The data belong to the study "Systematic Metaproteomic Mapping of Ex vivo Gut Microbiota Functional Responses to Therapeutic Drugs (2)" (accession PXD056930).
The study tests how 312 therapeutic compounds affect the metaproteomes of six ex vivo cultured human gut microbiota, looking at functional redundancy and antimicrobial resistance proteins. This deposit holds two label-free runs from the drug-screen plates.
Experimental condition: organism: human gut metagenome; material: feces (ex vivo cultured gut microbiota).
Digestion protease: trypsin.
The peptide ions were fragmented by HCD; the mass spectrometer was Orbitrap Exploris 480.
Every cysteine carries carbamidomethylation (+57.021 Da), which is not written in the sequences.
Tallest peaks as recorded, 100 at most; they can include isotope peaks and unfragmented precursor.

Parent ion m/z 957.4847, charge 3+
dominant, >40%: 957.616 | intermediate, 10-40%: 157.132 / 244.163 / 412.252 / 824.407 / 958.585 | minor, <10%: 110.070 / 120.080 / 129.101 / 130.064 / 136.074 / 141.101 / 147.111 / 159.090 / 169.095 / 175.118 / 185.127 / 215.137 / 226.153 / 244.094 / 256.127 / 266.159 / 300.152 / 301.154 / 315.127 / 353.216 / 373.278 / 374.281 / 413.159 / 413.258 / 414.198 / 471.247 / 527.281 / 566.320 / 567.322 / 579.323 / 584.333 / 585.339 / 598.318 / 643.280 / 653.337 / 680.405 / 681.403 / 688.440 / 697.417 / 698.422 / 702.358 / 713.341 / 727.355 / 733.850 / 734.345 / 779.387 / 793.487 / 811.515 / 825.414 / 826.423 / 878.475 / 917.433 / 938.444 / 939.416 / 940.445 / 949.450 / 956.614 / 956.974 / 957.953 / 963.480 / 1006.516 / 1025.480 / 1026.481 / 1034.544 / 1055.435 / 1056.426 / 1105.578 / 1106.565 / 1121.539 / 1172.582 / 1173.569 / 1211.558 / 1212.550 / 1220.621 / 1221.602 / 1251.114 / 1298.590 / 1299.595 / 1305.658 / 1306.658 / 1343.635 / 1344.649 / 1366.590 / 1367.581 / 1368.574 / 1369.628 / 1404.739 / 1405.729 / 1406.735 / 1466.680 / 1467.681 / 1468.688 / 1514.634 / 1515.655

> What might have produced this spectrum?
AIDAGVDAIHKVDVPASWSNPEADPAPK [0.99]

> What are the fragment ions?
110.070: Imm-H, 129.101: y1-18, 141.101: PA-28 internal, 147.111: y1, 157.132: a2, 159.090: Imm-W, 169.095: PA internal, 185.127: b2, 226.153: y2-18, 244.163: y2, 256.127: PAS internal, 266.159: HK internal, 300.152: b3, 301.154: b3 13C, 412.252: y4, 413.258: y4 13C, 527.281: b6, 598.318: y6, 643.280: PASWSN internal, 653.337: b13(2+), 713.341: b8, 727.355: y7, 733.850: y14(2+), 734.345: y14(2+) 13C, 824.407: y8, 825.414: y8 13C, 826.423: y8 13C2, 938.444: y9, 963.480: b10, 1025.480: y10, 1026.481: y10 13C, 1172.582: b23(2+), 1211.558: y11, 1298.590: y12, 1299.595: y12 13C, 1305.658: b13, 1306.658: b13 13C, 1343.635: y26(2+), 1369.628: y13, 1404.739: b14, 1466.680: y14, 1467.681: y14 13C, 1468.688: y14 13C2